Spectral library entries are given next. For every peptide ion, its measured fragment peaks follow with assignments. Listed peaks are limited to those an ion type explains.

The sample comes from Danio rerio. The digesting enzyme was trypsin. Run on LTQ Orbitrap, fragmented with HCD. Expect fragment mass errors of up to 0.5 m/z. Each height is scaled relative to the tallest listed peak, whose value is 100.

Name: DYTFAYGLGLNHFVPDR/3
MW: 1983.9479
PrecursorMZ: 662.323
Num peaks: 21
136.09 34 imm Y
175.15 26 y1
251.12 100 a2
279.17 32 b2
362.11 35 b3-H2O
380.20 18 b3
387.21 41 y3
486.25 26 y4
527.66 16 y9²⁺
584.53 16 y10²⁺
612.68 22 y11²⁺
694.50 74 y12²⁺
729.98 80 y13²⁺
770.41 18 y6
803.55 28 y14²⁺
853.97 27 y15²⁺
884.52 19 y7
1054.58 24 y9
1055.58 13 y9 iso1
1224.65 19 y11
1225.66 12 y11 iso1
Estimated probability: 0.99

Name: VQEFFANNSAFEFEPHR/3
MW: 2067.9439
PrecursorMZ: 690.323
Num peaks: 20
175.08 31 y1
211.15 32 b2-NH3
228.18 66 b2
295.23 22 y2-NH3
357.18 48 b3
409.24 100 y3
410.18 30 y3 iso1
538.27 23 y4
651.42 20 b5 or y16-H2O³⁺
685.30 53 y5
710.16 17 y12²⁺
783.83 19 y13²⁺
814.41 47 y6
815.44 28 y6 iso1
921.63 20 y15²⁺
961.42 68 y7
1032.45 29 y8
1119.48 37 y9
1120.56 24 y9 iso1
1233.45 18 y10
Estimated probability: 0.99

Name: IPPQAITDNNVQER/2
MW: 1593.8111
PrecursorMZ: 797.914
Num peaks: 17
175.03 6 y1
183.13 18 a2
211.20 14 b2
507.27 7 b5
592.17 6 a6
692.91 10 y12²⁺
741.32 100 y13²⁺
759.26 11 y6
975.37 19 y8
976.38 9 y8 iso1
1088.54 8 y9
1089.50 5 y9 iso1
1159.38 8 y10
1160.49 5 y10 iso1
1287.57 5 y11
1384.64 46 y12
1385.70 24 y12 iso1
Estimated probability: 0.99

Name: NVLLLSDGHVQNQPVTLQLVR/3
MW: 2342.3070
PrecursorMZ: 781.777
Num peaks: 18
175.11 17 y1
186.15 89 a2
214.15 85 b2
327.18 67 b3
440.30 22 b4
623.33 18 b6-NH3
729.45 41 y6
730.42 17 y6 iso1
795.30 23 y14²⁺
895.75 26 y16²⁺
925.55 94 y8
926.52 61 y8 iso1
952.83 88 y17²⁺
1009.38 100 y18²⁺
1053.70 22 y9
1065.92 86 y19²⁺
1167.61 18 y10
1295.75 23 y11
Estimated probability: 0.99

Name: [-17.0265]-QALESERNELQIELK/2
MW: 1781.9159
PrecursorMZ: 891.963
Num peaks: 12
147.06 76 y1
243.14 31 y2-NH3
260.25 100 y2
371.18 43 y3-H2O
389.23 55 y3
502.18 32 y4
641.37 27 b6 or b11²⁺
1040.43 39 b9
1153.52 58 b10
1281.49 63 b11
1394.70 34 b12
1523.74 56 b13
Estimated probability: 0.99